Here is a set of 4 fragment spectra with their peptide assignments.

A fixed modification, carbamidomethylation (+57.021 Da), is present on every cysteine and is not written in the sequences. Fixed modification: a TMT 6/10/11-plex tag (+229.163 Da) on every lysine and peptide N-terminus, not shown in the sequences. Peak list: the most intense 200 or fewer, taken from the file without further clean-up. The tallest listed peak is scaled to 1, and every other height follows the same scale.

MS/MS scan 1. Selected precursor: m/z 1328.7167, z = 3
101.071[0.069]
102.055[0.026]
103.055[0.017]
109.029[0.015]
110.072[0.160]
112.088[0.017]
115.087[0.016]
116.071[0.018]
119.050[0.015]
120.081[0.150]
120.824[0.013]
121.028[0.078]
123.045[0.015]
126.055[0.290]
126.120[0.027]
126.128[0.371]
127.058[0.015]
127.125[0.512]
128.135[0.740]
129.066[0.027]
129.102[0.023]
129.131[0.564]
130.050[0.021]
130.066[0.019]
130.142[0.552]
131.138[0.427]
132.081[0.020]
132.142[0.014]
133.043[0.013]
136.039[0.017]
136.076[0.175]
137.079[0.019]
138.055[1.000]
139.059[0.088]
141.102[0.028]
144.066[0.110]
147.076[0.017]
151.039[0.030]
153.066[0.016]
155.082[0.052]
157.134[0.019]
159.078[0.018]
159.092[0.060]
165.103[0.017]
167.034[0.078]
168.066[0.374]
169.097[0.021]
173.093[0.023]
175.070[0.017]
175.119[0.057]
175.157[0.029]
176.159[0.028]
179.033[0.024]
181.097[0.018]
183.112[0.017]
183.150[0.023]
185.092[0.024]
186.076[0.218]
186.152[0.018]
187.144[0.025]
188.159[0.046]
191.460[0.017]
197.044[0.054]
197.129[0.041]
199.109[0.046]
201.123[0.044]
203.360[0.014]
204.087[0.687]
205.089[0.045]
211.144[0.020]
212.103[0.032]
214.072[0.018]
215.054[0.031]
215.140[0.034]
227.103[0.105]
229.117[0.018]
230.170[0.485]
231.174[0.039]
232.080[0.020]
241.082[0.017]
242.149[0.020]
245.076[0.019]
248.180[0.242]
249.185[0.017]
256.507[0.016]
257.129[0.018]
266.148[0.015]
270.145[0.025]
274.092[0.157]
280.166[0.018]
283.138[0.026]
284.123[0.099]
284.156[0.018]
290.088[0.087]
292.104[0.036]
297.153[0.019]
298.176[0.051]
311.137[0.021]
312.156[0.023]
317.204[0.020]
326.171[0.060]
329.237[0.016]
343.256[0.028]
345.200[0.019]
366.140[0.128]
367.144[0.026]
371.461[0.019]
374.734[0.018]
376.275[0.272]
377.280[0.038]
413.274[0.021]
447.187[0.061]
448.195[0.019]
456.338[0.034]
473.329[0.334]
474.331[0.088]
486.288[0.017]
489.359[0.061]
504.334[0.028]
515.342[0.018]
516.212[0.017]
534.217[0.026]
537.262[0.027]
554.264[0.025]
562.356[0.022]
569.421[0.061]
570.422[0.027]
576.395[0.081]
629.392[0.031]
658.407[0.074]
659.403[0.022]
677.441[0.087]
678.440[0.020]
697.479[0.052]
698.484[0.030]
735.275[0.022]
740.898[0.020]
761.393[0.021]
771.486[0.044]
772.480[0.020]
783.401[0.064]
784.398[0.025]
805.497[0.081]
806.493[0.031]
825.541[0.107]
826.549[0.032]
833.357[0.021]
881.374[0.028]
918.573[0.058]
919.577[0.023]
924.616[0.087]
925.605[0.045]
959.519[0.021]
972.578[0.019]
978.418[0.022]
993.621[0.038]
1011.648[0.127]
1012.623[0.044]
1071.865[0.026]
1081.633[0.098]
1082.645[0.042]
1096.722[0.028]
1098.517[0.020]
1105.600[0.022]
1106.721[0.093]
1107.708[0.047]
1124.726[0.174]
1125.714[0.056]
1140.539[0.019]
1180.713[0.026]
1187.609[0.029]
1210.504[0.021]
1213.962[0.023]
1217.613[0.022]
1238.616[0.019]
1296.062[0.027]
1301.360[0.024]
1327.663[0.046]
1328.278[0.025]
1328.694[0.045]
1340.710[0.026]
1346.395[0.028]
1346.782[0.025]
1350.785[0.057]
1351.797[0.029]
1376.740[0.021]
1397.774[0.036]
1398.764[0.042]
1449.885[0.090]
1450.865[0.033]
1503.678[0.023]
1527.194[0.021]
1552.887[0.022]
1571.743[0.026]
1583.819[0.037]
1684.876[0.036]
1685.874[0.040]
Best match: LLLQQVSLPEVPGEYSMSVTGEGCVYLQTSLK, highly likely
PTMs: only the fixed ones
Molecular formula: C172[13C]8H293N39[15N]2O55S2
Intensity explained: 46%
Protein match: Alpha-2-macroglobulin (A2M, Q7SIH1)
Peak assignments:
  128.135 reporter
  129.131 reporter
  130.142 reporter
  127.125 reporter
  230.170 cleaved tag
  131.138 reporter
  126.128 reporter
  376.275 y(1)
  136.076 immonium Y
  1124.726 b(8)
  1011.648 b(7)
  825.541 b(5)
  284.123 int. PGE
  1081.633 y(7)
  1106.721 b(8)-H2O
  1449.885 b(11)
  677.441 y(4)
  924.616 b(6)
  805.497 y(5)
  576.395 y(3)
  101.071 immonium Q
  783.401 y(12)-H2O 2+
  569.421 b(3)
  447.187 int. PGEY
  489.359 y(2)
  326.171 int. PEV
  918.573 y(6)
  697.479 b(4)
  298.176 int. SLP
  1107.708 b(8)-NH3
  1082.645 y(7) isotope
  1685.874 y(13) isotope
  231.174 cleaved tag isotope
  377.280 y(1) isotope
  993.621 b(7)-H2O
  1583.819 y(12)
  1397.774 y(10)
  1684.876 y(13)
  456.338 b(2)
  826.549 b(5) isotope
  806.493 y(5) isotope
  698.484 b(4) isotope
  1096.722 a(8)
  343.256 b(1)
  126.120 reporter
  570.422 b(3) isotope
  1180.713 y(8)
  102.055 immonium E
  534.217 int. PGEYS
  919.577 y(6) isotope
  678.440 y(4) isotope
  137.079 immonium Y isotope
  280.166 int. SLP-H2O
  132.142 reporter isotope
  133.043 immonium C(cam)

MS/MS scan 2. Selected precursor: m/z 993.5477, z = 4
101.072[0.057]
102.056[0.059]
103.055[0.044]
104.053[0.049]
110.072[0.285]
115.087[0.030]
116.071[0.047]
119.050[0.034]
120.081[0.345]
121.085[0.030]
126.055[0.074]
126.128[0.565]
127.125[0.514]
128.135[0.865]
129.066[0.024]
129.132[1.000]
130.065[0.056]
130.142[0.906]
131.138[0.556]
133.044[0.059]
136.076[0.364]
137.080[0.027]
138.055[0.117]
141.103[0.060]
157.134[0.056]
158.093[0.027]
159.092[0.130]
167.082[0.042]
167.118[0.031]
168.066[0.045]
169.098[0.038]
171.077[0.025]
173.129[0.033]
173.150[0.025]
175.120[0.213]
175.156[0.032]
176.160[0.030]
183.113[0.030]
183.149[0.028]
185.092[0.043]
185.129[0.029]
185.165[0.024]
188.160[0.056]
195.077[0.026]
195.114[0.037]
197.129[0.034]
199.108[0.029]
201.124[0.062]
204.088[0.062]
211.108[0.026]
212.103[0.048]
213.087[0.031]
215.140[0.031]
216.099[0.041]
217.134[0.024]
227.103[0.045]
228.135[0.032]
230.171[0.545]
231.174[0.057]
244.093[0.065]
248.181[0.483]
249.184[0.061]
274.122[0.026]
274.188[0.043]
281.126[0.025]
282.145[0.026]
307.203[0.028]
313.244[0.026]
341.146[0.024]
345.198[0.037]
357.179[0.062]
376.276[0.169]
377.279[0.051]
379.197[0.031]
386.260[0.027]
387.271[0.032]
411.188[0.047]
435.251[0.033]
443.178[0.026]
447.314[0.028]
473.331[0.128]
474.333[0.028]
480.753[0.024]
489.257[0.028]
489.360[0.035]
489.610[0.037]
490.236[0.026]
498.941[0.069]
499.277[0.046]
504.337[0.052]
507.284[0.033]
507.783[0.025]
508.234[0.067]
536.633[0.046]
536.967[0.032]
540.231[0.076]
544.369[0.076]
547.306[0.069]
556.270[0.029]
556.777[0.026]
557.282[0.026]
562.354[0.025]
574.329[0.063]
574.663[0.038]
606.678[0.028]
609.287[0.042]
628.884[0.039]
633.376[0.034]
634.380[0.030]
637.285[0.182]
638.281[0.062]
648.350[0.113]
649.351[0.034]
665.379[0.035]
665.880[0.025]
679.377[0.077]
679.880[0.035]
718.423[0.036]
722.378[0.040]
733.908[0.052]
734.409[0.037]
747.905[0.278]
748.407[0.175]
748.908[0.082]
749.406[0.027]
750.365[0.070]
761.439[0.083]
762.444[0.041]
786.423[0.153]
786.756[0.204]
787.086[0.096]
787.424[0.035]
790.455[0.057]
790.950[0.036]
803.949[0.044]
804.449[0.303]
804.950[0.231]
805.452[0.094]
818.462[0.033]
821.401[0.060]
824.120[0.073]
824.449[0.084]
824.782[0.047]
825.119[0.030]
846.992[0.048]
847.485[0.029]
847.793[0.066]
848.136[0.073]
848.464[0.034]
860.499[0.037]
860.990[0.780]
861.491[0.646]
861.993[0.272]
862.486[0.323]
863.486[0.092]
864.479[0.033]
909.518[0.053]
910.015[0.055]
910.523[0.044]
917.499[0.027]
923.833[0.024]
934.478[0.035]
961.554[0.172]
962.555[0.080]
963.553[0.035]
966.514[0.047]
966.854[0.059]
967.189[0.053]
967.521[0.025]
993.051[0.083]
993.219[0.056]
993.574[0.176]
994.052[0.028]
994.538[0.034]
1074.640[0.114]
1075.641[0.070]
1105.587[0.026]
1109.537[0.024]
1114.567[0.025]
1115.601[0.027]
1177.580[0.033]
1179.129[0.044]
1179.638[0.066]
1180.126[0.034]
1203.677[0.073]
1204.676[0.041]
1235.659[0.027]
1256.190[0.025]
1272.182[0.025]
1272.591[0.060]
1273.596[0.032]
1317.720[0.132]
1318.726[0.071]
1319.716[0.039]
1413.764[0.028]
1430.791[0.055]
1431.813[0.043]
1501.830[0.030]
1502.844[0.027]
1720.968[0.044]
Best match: DLGNTFRPQVHLLPPPSEELALNELVTLTCLVR, almost certain
PTMs: only the fixed ones
Molecular formula: C175[13C]4H293N46[15N]O52S
Intensity explained: 71%
Peak assignments:
  129.132 reporter
  130.142 reporter
  128.135 reporter
  860.990 b(13) 2+
  861.491 b(13) 2+ isotope
  126.128 reporter
  131.138 reporter
  230.171 cleaved tag
  127.125 reporter
  120.081 immonium F
  804.449 b(12) 2+
  110.072 immonium H
  747.905 b(11) 2+
  861.993 b(13) 2+ 2nd isotope
  804.950 b(12) 2+ isotope
  175.120 y(1)
  786.756 b(19) 3+ isotope
  637.285 int. PPPSEE
  748.407 b(11) 2+ isotope
  961.554 y(8)
  786.423 b(19) 3+
  1317.720 y(11)
  1074.640 y(9)
  648.350 y(5)
  787.086 b(19) 3+ 2nd isotope
  805.452 b(12) 2+ 2nd isotope
  824.449 b(20) 3+ isotope
  761.439 y(6)
  748.908 b(11) 2+ 2nd isotope
  962.555 y(8) isotope
  679.377 b(10) 2+
  540.231 int. PPSEE
  824.120 b(20) 3+
  1203.677 y(10)
  1318.726 y(11) isotope
  1075.641 y(9) isotope
  498.941 b(11) 3+
  547.306 y(4)
  847.793 b(21) 3+
  1179.638 b(19) 2+ isotope
  244.093 int. NE
  574.329 b(13) 3+
  357.179 int. LNE
  201.124 int. VT
  102.056 immonium E
  133.044 immonium C(cam)
  966.854 b(24) 3+ isotope
  231.174 cleaved tag isotope
  101.072 immonium Q
  157.134 int. LA-CO
  910.015 b(14) 2+ isotope
  1430.791 y(12)
  909.518 b(14) 2+
  967.189 b(24) 3+ 2nd isotope
  411.188 int. PPSE
  824.782 b(20) 3+ 2nd isotope
  966.514 b(24) 3+
  499.277 b(11) 3+ isotope
  536.633 b(12) 3+
  910.523 b(14) 2+ 2nd isotope
  1720.968 b(13)
  1179.129 b(19) 2+
  274.188 y(2)
  185.092 int. PS
  167.082 int. PS-H2O
  762.444 y(6) isotope
  1204.676 y(10) isotope
  216.099 int. NT
  574.663 b(13) 3+ isotope
  345.198 b(1)
  195.114 int. PP
  679.880 b(10) 2+ isotope
  963.553 y(8) 2nd isotope
  787.424 b(19) 3+ 3rd isotope
  649.351 y(5) isotope
  197.129 int. TL-H2O
  173.129 int. VT-CO
  387.271 y(3)
  228.135 int. QV
  536.967 b(12) 3+ isotope
  167.118 int. PP-CO
  215.140 int. TL
  379.197 int. PPPS
  1501.830 y(13)
  825.119 b(20) 3+ 3rd isotope
  121.085 immonium F isotope
  183.113 int. VT-H2O
  185.129 int. LA
  606.678 b(14) 3+
  1413.764 y(12)-NH3
  1235.659 b(20) 2+
  1502.844 y(13) isotope
  749.406 b(11) 2+ 3rd isotope
  158.093 y(1)-NH3
  282.145 int. PPS
  1105.587 b(18)-H2O 2+
  274.122 int. CL
  443.178 int. PSEE
  967.521 b(24) 3+ 3rd isotope

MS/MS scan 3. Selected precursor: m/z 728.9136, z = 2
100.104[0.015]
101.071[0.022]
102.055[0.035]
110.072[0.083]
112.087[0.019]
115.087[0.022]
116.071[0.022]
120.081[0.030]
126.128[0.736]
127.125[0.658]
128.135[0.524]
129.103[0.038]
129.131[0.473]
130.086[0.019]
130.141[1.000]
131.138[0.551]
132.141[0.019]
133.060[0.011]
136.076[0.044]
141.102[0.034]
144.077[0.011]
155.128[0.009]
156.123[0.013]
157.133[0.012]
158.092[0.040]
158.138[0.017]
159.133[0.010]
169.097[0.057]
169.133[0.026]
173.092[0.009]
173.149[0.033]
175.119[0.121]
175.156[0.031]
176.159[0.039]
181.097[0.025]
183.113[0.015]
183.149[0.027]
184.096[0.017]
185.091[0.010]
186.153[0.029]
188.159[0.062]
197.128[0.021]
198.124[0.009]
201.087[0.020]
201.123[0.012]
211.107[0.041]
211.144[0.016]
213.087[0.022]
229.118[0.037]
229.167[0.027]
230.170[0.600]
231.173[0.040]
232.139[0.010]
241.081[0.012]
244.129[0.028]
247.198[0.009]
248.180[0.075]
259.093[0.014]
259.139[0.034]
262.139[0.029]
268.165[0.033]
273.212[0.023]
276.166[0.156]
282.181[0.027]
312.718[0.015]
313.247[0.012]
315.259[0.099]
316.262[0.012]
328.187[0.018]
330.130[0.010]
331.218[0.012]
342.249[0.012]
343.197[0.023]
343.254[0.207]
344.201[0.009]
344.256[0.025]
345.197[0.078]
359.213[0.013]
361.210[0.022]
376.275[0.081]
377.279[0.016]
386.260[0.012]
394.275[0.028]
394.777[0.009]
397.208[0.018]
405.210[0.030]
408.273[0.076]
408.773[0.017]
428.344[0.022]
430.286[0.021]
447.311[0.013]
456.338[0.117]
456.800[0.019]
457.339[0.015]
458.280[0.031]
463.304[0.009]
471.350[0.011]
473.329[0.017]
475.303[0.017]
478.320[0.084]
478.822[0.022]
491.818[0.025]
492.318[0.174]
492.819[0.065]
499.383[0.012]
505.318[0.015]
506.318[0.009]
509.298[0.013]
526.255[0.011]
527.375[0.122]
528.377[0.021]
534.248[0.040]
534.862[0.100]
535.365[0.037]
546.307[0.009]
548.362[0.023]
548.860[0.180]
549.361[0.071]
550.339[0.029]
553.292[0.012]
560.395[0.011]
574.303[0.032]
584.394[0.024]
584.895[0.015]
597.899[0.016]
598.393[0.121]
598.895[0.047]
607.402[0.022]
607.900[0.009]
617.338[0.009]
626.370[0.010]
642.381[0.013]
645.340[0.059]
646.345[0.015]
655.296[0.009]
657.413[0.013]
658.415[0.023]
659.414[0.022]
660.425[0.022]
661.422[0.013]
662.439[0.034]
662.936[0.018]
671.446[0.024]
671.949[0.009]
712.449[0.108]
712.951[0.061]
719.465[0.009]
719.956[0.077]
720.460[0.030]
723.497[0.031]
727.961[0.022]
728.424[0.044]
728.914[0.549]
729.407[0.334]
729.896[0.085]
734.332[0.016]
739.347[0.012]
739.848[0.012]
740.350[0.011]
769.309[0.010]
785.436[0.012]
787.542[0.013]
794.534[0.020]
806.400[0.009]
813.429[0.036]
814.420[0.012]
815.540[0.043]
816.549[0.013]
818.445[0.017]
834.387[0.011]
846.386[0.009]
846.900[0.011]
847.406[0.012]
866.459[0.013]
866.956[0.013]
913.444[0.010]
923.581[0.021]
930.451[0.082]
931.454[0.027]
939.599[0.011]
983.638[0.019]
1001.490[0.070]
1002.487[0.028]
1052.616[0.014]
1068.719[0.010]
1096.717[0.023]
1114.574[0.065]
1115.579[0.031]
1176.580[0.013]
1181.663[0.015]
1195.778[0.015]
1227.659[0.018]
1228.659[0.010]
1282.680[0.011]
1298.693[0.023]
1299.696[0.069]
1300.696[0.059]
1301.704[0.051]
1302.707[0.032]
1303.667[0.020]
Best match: LIAPVAEEETR, almost certain
PTMs: only the fixed ones
Molecular formula: C61[13C]4H110N15[15N]O21
Intensity explained: 59%
Protein match: L-lactate dehydrogenase B chain (LDHB, Q5E9B1)
Peak assignments:
  130.141 reporter
  126.128 reporter
  127.125 reporter
  230.170 cleaved tag
  131.138 reporter
  728.914 precursor 2+
  128.135 reporter
  129.131 reporter
  343.254 b(1)
  276.166 y(2)
  527.375 b(3)
  175.119 y(1)
  456.338 b(2)
  315.259 a(1)
  930.451 y(8)
  1001.490 y(9)
  1114.574 y(10)
  231.173 cleaved tag isotope
  534.248 y(4)
  158.092 y(1)-NH3
  102.055 immonium E
  259.139 y(2)-NH3
  268.165 int. APV
  1115.579 y(10) isotope
  723.497 b(5)
  405.210 y(3)
  1002.487 y(9) isotope
  282.181 int. IAP
  931.454 y(8) isotope
  344.256 b(1) isotope
  428.344 a(2)
  528.377 b(3) isotope
  923.581 b(7)
  794.534 b(6)
  112.087 immonium R-NH3
  132.141 reporter isotope
  397.208 int. PVAE
  734.332 y(6)
  457.339 b(2) isotope
  1181.663 b(9)
  1052.616 b(8)
  499.383 a(3)
  316.262 a(1) isotope
  330.130 int. AEE
  655.296 int. PVAEEE

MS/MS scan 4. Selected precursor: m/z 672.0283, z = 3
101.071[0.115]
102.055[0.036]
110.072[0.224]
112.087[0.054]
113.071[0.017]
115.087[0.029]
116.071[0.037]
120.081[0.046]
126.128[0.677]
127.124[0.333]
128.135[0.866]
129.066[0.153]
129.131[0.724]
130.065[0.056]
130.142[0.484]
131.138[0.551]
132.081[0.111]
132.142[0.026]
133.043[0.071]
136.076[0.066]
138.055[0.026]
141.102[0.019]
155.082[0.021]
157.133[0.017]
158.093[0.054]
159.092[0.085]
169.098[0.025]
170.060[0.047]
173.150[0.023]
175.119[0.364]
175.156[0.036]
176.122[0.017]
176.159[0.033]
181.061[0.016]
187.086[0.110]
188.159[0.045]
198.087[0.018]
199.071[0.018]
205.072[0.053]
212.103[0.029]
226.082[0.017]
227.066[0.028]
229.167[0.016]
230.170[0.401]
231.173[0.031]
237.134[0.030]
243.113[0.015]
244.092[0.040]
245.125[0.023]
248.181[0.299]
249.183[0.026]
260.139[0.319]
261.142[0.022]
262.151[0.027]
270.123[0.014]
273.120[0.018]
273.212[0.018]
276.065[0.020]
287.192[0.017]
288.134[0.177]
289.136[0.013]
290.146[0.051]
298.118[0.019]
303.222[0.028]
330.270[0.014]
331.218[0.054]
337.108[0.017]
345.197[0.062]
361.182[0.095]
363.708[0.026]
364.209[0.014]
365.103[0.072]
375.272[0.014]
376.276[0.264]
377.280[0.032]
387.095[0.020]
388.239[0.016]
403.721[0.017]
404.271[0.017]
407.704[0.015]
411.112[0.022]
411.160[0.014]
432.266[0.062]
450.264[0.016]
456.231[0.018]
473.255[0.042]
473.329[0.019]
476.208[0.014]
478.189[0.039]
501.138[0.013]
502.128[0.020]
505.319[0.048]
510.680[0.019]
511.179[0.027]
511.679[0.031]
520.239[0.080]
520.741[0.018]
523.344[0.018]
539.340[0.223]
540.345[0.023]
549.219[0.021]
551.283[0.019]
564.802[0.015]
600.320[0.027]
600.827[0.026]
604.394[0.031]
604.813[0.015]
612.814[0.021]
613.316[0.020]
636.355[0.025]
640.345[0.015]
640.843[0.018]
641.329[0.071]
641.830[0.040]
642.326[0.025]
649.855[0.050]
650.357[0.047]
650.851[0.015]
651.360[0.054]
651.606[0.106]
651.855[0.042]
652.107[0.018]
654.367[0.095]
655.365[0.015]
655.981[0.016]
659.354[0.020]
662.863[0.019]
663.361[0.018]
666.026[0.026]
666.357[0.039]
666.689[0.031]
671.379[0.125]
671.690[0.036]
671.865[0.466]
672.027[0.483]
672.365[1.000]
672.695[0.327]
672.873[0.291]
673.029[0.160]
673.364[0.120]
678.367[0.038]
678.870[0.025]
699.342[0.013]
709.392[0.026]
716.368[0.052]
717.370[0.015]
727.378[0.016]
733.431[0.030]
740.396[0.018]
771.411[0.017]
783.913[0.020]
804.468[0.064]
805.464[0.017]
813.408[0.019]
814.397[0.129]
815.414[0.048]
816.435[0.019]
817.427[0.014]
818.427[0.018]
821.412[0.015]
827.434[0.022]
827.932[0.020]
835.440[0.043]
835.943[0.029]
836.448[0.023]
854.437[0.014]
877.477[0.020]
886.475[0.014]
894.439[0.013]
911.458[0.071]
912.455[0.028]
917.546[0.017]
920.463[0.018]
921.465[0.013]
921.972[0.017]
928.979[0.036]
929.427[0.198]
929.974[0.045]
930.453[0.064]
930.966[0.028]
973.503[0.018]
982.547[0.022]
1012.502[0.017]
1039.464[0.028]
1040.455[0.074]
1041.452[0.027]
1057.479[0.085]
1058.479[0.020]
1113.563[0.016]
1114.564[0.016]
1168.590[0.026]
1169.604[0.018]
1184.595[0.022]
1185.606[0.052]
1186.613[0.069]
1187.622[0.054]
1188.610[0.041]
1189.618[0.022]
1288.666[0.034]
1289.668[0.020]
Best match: DQPRPAFSAVGPNSVSR, almost certain
PTMs: only the fixed ones
Molecular formula: C84[13C]4H141N26[15N]O27
Intensity explained: 51%
Protein match: Complement C1q subcomponent subunit A (C1QA, Q5E9E3)
Peak assignments:
  672.365 precursor 3+ isotope
  128.135 reporter
  129.131 reporter
  126.128 reporter
  131.138 reporter
  130.142 reporter
  672.027 precursor 3+
  230.170 cleaved tag
  175.119 y(1)
  127.124 reporter
  672.695 precursor 3+ 2nd isotope
  673.029 precursor 3+ 3rd isotope
  101.071 immonium Q
  345.197 b(1)
  158.093 y(1)-NH3
  112.087 immonium R-NH3
  716.368 y(7)
  649.855 b(10) 2+
  650.357 b(10) 2+ isotope
  120.081 immonium F
  835.440 y(16) 2+
  473.255 b(2)
  666.357 precursor-NH3 3+
  678.367 b(11) 2+
  1288.666 y(13)
  666.689 precursor-NH3 3+ isotope
  231.173 cleaved tag isotope
  835.943 y(16) 2+ isotope
  600.320 b(9) 2+
  262.151 y(2)
  363.708 b(4) 2+
  132.142 reporter isotope
  600.827 b(9) 2+ isotope
  666.026 precursor-H2O 3+
  678.870 b(11) 2+ isotope
  836.448 y(16) 2+ 2nd isotope
  245.125 y(2)-NH3
  827.434 b(14) 2+
  659.354 y(6)
  877.477 b(6)-NH3
  1289.668 y(13) isotope
  827.932 b(14) 2+ isotope
  783.913 b(13) 2+
  973.503 y(10)
  456.231 b(2)-NH3
  818.427 b(14)-H2O 2+
  771.411 y(15) 2+
  403.721 b(5)-NH3 2+
  176.122 y(1) isotope
  564.802 b(8) 2+
  717.370 y(7) isotope
  364.209 b(4) 2+ isotope
  886.475 y(9)
  699.342 y(7)-NH3

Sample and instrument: This sample is of Bos taurus origin. The digestion used trypsin. Recorded on Q Exactive.